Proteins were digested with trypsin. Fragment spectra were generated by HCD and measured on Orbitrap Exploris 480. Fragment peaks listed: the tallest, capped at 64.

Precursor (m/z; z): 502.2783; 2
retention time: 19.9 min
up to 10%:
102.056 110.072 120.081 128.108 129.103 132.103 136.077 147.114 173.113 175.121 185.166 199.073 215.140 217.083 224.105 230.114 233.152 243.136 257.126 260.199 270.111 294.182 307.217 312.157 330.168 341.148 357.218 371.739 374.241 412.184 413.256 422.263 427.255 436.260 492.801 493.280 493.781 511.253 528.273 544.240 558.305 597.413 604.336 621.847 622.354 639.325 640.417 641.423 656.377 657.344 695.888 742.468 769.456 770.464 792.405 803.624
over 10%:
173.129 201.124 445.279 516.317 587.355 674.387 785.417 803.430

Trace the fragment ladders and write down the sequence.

The precursor sits at m/z 502.2783 with charge 2+, so the neutral mass is 1002.542 Da.

Stepping through the y ions from the C-terminus, beginning from water plus a proton (19.018):
y1 147.114: +128.096 = K
y2 260.199: +113.085 = L/I
y3 374.241: +114.042 = N
y4 445.279: +71.038 = A
y5 516.317: +71.038 = A
y6 587.355: +71.038 = A
y7 674.387: +87.032 = S
y8 803.430: +129.043 = E
From the last y ion to the intact peptide (MH+): 200.12 = maybe L/I + S, or T + V; order not shown

From a start of one proton (1.007), the b ions read from the N-terminal end:
b2 201.124: +200.117 = maybe L/I + S, or T + V; order not shown
b3 330.168: +129.044 = E

So far the sequence reads <gap 200.117>ESAAANLK, with masses in place of the unread parts. Mass does not tell L from I, so L stands for either.

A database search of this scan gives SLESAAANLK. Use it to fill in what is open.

Gap 200.117 -> SL (200.116)
Whole peptide: calculated 1002.535 Da, measured 1002.542.

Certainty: 0.99
Identified fragments:
102.056 Imm-E
129.103 y1-H2O
147.114 y1
173.129 a2
199.073 ES-H2O internal
201.124 b2
215.140 LE-CO internal
217.083 ES internal
230.114 SAA internal
243.136 LE internal
257.126 AAN internal
260.199 y2
294.182 y6^2+
312.157 b3-H2O
330.168 b3
357.218 y3-NH3
374.241 y3
445.279 y4
516.317 y5
587.355 y6
656.377 y7-H2O
674.387 y7
785.417 y8-H2O
803.430 y8